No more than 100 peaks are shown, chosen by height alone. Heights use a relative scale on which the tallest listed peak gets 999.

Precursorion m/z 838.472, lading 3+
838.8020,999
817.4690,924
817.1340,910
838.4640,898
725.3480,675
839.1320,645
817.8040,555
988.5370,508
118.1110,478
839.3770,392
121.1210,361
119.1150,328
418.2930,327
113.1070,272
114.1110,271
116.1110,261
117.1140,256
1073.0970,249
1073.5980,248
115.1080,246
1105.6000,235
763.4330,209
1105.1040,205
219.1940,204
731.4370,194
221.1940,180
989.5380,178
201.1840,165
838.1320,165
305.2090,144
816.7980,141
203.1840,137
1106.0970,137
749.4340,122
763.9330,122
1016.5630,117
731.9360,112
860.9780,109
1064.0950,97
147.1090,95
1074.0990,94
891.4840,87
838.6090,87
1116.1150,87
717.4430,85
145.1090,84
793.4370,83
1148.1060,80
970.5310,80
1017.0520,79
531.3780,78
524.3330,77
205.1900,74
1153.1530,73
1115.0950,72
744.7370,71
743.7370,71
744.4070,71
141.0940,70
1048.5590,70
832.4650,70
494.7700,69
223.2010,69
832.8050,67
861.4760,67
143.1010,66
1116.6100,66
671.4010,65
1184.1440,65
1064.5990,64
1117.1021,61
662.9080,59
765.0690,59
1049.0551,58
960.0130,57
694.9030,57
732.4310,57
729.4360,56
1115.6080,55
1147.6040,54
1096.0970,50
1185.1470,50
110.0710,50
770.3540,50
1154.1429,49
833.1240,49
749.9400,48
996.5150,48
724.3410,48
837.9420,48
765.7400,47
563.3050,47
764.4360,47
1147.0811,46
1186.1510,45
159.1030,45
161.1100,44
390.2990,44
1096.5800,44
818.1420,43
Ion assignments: none made
Match: unidentified
Neutral mass: 2512.394 Da

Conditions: The sample comes from Phaeodactylum tricornutum. Experimental condition: material: cells. Protease used: trypsin. Mass spectrometer used: LTQ Orbitrap Velos.